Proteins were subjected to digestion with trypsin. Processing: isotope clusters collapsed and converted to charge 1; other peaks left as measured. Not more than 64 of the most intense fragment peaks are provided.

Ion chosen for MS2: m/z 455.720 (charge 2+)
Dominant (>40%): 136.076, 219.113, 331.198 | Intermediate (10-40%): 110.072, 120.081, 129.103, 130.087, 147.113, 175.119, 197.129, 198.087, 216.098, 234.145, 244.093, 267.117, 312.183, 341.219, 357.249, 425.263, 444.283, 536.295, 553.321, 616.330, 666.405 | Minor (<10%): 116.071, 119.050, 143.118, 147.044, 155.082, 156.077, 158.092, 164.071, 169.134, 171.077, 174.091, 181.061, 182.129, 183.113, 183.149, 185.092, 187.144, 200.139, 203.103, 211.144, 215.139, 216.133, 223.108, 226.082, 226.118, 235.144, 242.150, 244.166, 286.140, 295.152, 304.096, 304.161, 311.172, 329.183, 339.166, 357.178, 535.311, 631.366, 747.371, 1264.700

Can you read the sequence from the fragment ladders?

Since the precursor at m/z 455.720 has charge 2+, its neutral mass is 909.425 Da.

y series, C-terminal residue first, counted from water plus a proton (19.018):
y1 147.113: +128.095 = K
y2 234.145: +87.032 = S
y3 331.198: +97.053 = P
y4 444.283: +113.085 = L/I
y6 616.330: +172.047 = tentatively D + G, order unknown
y7 747.371: +131.041 = M
Subtracting the last y ion from MH+: 163.06 = Y

Sequence with mass gaps: YM<gap 172.047>LPSK. Each L may be isoleucine.

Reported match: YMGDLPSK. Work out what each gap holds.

172.047: GD, 172.048 by calculation
Its calculated mass is 909.427 Da, and the precursor gives 909.425.

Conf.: 0.99
Peaks accounted for:
147.113 y1
234.145 y2
331.198 y3
444.283 y4
616.330 y6
747.371 y7
129.103 y1-H2O
130.087 y1-NH3
216.133 y2-H2O
267.117 a2
286.140 GDL internal
304.096 MGD internal
136.076 Y immonium